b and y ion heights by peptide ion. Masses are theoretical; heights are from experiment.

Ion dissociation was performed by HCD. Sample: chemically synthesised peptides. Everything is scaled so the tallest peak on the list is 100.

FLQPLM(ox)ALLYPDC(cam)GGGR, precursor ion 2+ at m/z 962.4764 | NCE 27
#1 pk 175.119 1 <y1>
#2 pk 261.160 16 <b2>
#3 pk 289.162 1 <y3>
#4 pk 346.183 2 <y4>
#5 pk 389.218 23 <b3>
#6 pk 506.214 15 <y5>
#7 pk 599.355 3 <b5>
#8 pk 621.241 3 <y6>
#9 pk 663.302 2 <y12²⁺>
#10 pk 718.294 100 <y7>
#11 pk 746.391 6 <b6>
#12 pk 768.371 70 <y14²⁺>
#13 pk 817.428 6 <b7>
#14 pk 832.400 17 <y15²⁺>
#15 pk 881.357 74 <y8>
#16 pk 930.512 15 <b8>
#17 pk 994.441 52 <y9>
#18 pk 1043.596 9 <b9>
#19 pk 1107.525 27 <y10>
#20 pk 1178.562 28 <y11>
#21 pk 1206.659 9 <b10>
#22 pk 1325.598 17 <y12>
#23 pk 1418.739 1 <b12>
#24 pk 1438.682 3 <y13>
#25 pk 1535.734 64 <y14>
#26 pk 1663.793 2 <y15>

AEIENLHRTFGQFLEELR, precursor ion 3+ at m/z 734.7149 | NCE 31
#1 pk 175.119 17 <y1>
#2 pk 201.087 86 <b2>
#3 pk 288.203 50 <y2>
#4 pk 314.171 20 <b3>
#5 pk 417.246 12 <y3>
#6 pk 443.214 7 <b4>
#7 pk 482.254 9 <b8²⁺>
#8 pk 532.778 9 <b9²⁺>
#9 pk 546.288 20 <y4>
#10 pk 557.257 6 <b5>
#11 pk 606.312 6 <b10²⁺>
#12 pk 634.823 6 <b11²⁺>
#13 pk 659.372 23 <y5>
#14 pk 670.341 7 <b6>
#15 pk 698.373 43 <y11²⁺>
#16 pk 766.902 92 <y12²⁺>
#17 pk 772.386 13 <b13²⁺>
#18 pk 806.441 26 <y6>
#19 pk 823.444 34 <y13²⁺>
#20 pk 828.928 7 <b14²⁺>
#21 pk 880.466 83 <y14²⁺>
#22 pk 893.450 5 <b15²⁺>
#23 pk 934.499 5 <y7>
#24 pk 944.987 100 <y15²⁺>
#25 pk 957.971 6 <b16²⁺>
#26 pk 963.501 2 <b8>
#27 pk 991.521 23 <y8>
#28 pk 1001.529 66 <y16²⁺>
#29 pk 1066.050 3 <y17²⁺>
#30 pk 1138.589 7 <y9>
#31 pk 1239.637 8 <y10>
#32 pk 1268.638 1 <b11>

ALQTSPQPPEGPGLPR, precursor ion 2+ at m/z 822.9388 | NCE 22
#1 pk 185.128 3 <b2>
#2 pk 272.172 17 <y2>
#3 pk 313.187 9 <b3>
#4 pk 414.235 6 <b4>
#5 pk 460.253 2 <y9²⁺>
#6 pk 501.267 27 <b5>
#7 pk 539.330 3 <y5>
#8 pk 572.809 14 <y11²⁺>
#9 pk 596.352 6 <y6>
#10 pk 598.320 2 <b6>
#11 pk 616.325 5 <y12²⁺>
#12 pk 666.849 3 <y13²⁺>
#13 pk 726.378 21 <b7>
#14 pk 730.878 12 <y14²⁺>
#15 pk 823.431 100 <b8>
#16 pk 919.500 49 <y9>
#17 pk 920.484 16 <b9>
#18 pk 1047.558 2 <y10>
#19 pk 1049.526 3 <b10>
#20 pk 1106.548 2 <b11>
#21 pk 1144.611 75 <y11>
#22 pk 1231.643 9 <y12>
#23 pk 1332.691 9 <y13>
#24 pk 1373.706 8 <b14>

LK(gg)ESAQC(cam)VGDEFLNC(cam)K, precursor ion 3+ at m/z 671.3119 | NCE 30
#1 pk 147.113 10 <y1>
#2 pk 243.140 5 <b3²⁺>
#3 pk 307.143 19 <y2>
#4 pk 322.174 3 <b5²⁺>
#5 pk 356.229 8 <b2>
#6 pk 386.203 20 <b6²⁺>
#7 pk 421.186 30 <y3>
#8 pk 466.219 14 <b7²⁺>
#9 pk 485.272 9 <b3>
#10 pk 534.270 24 <y4>
#11 pk 572.304 8 <b4>
#12 pk 621.268 4 <y10²⁺>
#13 pk 643.341 31 <b5>
#14 pk 681.339 24 <y5>
#15 pk 771.400 38 <b6>
#16 pk 810.381 16 <y6>
#17 pk 925.408 16 <y7>
#18 pk 931.430 23 <b7>
#19 pk 933.411 4 <b15²⁺>
#20 pk 982.430 100 <y8>
#21 pk 1081.498 17 <y9>
#22 pk 1241.529 8 <y10>

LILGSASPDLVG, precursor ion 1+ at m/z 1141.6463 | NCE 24
#1 pk 227.175 3 <b2>
#2 pk 288.192 1 <y3>
#3 pk 340.259 2 <b3>
#4 pk 397.281 1 <b4>
#5 pk 484.313 4 <b5>
#6 pk 500.271 80 <y5>
#7 pk 555.350 17 <b6>
#8 pk 587.304 49 <y6>
#9 pk 642.382 73 <b7>
#10 pk 658.341 10 <y7>
#11 pk 739.435 2 <b8>
#12 pk 745.373 7 <y8>
#13 pk 802.394 21 <y9>
#14 pk 854.462 19 <b9>
#15 pk 915.478 27 <y10>
#16 pk 967.546 51 <b10>
#17 pk 1066.614 100 <b11>

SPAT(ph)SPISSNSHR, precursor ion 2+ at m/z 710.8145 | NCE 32
#1 pk 175.119 13 <y1>
#2 pk 185.092 21 <b2>
#3 pk 256.129 16 <b3>
#4 pk 449.230 8 <y8²⁺>
#5 pk 600.285 9 <y5>
#6 pk 687.317 26 <y6>
#7 pk 800.401 6 <y7>
#8 pk 897.454 100 <y8>
#9 pk 984.486 32 <y9>

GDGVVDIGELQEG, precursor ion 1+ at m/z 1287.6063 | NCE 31
#1 pk 230.077 34 <b3>
#2 pk 329.146 100 <b4>
#3 pk 333.140 23 <y3>
#4 pk 428.214 52 <b5>
#5 pk 446.225 10 <y4>
#6 pk 543.241 73 <b6>
#7 pk 656.325 45 <b7>
#8 pk 713.346 15 <b8>
#9 pk 842.389 43 <b9>

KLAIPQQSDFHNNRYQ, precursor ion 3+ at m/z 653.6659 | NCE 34
#1 pk 147.076 36 <y1>
#2 pk 242.186 8 <b2>
#3 pk 310.140 6 <y2>
#4 pk 313.223 13 <b3>
#5 pk 416.196 12 <y6²⁺>
#6 pk 426.307 17 <b4>
#7 pk 466.241 6 <y3>
#8 pk 489.731 7 <y7²⁺>
#9 pk 580.284 12 <y4>
#10 pk 590.760 5 <y9²⁺>
#11 pk 654.789 6 <y10²⁺>
#12 pk 694.327 41 <y5>
#13 pk 718.819 6 <y11²⁺>
#14 pk 747.378 2 <b13²⁺>
#15 pk 767.345 100 <y12²⁺>
#16 pk 823.887 5 <y13²⁺>
#17 pk 831.386 22 <y6>
#18 pk 859.406 5 <y14²⁺>
#19 pk 915.948 3 <y15²⁺>
#20 pk 978.454 21 <y7>
#21 pk 1093.481 8 <y8>
#22 pk 1180.513 15 <y9>
#23 pk 1308.572 12 <y10>
#24 pk 1533.683 3 <y12>